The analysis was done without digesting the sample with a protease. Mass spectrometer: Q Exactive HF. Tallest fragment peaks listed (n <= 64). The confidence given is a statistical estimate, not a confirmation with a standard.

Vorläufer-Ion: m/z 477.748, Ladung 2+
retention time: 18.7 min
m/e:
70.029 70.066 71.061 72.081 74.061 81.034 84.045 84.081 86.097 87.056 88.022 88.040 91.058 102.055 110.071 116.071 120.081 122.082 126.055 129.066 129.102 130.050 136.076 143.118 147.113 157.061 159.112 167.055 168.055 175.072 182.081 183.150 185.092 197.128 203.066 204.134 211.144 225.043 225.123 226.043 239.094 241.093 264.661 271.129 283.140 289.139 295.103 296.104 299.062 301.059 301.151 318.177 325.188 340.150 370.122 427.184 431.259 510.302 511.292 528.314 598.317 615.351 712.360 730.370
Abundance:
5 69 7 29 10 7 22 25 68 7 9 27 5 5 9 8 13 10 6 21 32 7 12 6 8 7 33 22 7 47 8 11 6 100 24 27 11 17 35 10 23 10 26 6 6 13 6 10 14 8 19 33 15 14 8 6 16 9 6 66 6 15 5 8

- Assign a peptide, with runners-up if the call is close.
  [Gln->pyro-Glu]-QIDSPLNGK - 99%

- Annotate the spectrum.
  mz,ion
147.113,y1
204.134,y2
318.177,y3
431.259,y4
528.314,y5
264.661,y5²⁺
615.351,y6
730.370,y7
225.123,b2
340.150,b3
427.184,b4
129.102,y1-H2O
301.151,y3-NH3
511.292,y5-NH3
598.317,y6-NH3
712.360,y7-H2O
84.045,a1
197.128,a2
175.072,int. DS-CO
183.150,int. PL-CO
185.092,int. SP
203.066,int. DS
211.144,int. PL
325.188,int. PLN
70.066,immonium P
84.081,immonium K-NH3
86.097,immonium L/I
87.056,immonium N
88.040,immonium D

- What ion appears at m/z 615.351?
  You are looking at y6 at m/z 615.351, which corresponds to the last 6 residues (SPLNGK), charge 1+.

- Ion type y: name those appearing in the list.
  y1, y2, y3, y4, y5, y6 and y7.